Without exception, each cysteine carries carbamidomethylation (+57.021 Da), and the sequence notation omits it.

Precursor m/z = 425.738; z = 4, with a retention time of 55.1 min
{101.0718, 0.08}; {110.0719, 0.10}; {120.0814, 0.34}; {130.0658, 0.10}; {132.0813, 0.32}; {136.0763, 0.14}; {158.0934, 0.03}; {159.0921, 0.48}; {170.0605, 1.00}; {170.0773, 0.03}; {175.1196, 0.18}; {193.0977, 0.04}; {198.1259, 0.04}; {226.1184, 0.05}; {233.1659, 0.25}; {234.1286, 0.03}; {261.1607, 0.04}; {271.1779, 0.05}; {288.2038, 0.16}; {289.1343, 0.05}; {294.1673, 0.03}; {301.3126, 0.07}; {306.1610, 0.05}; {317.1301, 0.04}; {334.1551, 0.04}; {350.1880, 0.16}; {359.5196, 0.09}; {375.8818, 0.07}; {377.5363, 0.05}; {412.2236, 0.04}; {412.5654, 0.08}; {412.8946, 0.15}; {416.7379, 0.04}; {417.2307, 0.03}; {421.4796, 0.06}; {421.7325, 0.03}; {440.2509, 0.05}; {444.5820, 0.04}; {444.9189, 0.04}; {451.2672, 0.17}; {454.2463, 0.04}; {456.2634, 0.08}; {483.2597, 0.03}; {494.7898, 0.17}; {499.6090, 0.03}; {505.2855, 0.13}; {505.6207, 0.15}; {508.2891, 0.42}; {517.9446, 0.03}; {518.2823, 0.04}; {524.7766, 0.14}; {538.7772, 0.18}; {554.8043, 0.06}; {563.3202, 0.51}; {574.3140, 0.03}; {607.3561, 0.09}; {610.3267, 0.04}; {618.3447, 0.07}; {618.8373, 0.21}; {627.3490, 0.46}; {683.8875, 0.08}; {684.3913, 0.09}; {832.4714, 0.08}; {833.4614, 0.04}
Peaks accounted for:
* 175.1196 = y1 +R
* 288.2038 = y2 +I
* 451.2672 = y3 +Y
* 508.2891 = y4 +G
* 607.3561 = y5 +V
* 832.4714 = y7 +PQ
* 416.7379 = y7++
* 494.7898 = y8++ +R
* 563.3202 = y9++ +H
* 375.8818 = y9+++
* 627.3490 = y10++ +Q
* 683.8875 = y11++ +L
* 456.2634 = y11+++
* 505.2855 = y12+++ +F
* 334.1551 = b2 +WF
* 483.2597 = b7++
* 158.0934 = y1-NH3
* 271.1779 = y2-NH3
* 554.8043 = y9-NH3++
* 618.8373 = y10-NH3++
* 538.7772 = b8-NH3++
* 306.1610 = a2
* 421.4796 = precursor-NH3++++
* 198.1259 = int PQ-CO
* 226.1184 = int PQ
* 233.1659 = int FL-CO
* 261.1607 = int FL
* 294.1673 = int HR
* 101.0718 = immonium Q
* 110.0719 = immonium H
* 120.0814 = immonium F
* 136.0763 = immonium Y
* 159.0921 = immonium W
* 421.7325 = precursor-NH3++++ iso1
* 505.6207 = y12+++ iso1
* 684.3913 = y11++ iso1
Suggested sequence: WFLQHRPQVGYIR
Probability correct: 0.99
Not ruled out: none close
Explained intensity: 64%
Cleavages seen: 12 of 12
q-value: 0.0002
Precursor neutral mass: 1698.923 Da
Order not shown by the fragments: none

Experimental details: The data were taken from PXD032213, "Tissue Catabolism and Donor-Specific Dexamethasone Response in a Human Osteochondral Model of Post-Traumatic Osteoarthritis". Taxon: Homo sapiens. Sample details: material: articular cartilage; clinical group: normal (Collins grade 0-1); treatment: no treatment; time: 21 days culture; medium: low-glucose phenol red-free DMEM. Digestion of the proteins employed trypsin. Peptides were fragmented with HCD and the spectra were recorded on Q Exactive HF-X.